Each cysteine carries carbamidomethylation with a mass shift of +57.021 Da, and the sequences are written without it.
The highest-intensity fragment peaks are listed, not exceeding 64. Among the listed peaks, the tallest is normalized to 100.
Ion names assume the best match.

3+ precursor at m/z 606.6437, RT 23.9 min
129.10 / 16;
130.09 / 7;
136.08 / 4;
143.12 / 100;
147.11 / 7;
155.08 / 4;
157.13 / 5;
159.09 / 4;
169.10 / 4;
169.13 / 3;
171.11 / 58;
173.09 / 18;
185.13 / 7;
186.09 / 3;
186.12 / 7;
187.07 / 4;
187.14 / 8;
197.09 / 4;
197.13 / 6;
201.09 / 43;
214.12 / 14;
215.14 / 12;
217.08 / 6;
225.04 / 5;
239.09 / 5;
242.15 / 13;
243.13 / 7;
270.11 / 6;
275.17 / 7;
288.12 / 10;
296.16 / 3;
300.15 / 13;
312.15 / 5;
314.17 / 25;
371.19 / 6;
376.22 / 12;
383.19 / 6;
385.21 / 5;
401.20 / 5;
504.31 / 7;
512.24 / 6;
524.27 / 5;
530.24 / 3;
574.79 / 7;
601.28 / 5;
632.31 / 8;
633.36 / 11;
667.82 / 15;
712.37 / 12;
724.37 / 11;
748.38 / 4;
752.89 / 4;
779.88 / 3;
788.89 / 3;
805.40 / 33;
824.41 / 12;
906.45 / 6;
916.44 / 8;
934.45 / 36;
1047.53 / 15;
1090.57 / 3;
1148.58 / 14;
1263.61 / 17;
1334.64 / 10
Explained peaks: 129.10 y1-H2O, 130.09 y1-NH3, 143.12 a2, 147.11 y1, 157.13 internal LA-CO, 171.11 b2, 173.09 internal AE-CO, 185.13 internal LA, 187.07 internal AD, 187.14 internal TL-CO, 197.13 internal TL-H2O, 201.09 internal AE, 215.14 internal TL, 217.08 internal DT, 242.15 b3, 243.13 internal EL, 270.11 internal ADT-H2O, 275.17 y3, 288.12 internal ADT, 296.16 internal AEL-H2O, 300.15 internal VAE, 314.17 internal AEL, 371.19 b4, 376.22 y4, 385.21 internal AELA, 401.20 internal LADT, 504.31 y5, 524.27 y10^2, 574.79 y11^2, 632.31 y12^2, 633.36 y6, 667.82 y13^2, 724.37 y14^2, 748.38 y7, 779.88 y15-H2O^2, 788.89 y15^2, 805.40 y8, 824.41 y16^2, 916.44 y9-H2O, 934.45 y9, 1047.53 y10, 1148.58 y11, 1263.61 y12, 1334.64 y13
Candidate sequences: {"AVAELADTLEGDEKTGAK": "99%"}
Chemical formula: C76H128N20O31
Precursor error: +2.1 ppm
Backbone bonds with an ion: 15 of 17
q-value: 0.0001
Order not fixed by the main ion series: A1-V2, G16-A17

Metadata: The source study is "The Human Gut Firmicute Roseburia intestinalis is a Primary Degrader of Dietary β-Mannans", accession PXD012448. The sample is from Roseburia intestinalis L1-82. Digestion protease: trypsin. The spectra come from Q Exactive, and fragmentation was by HCD.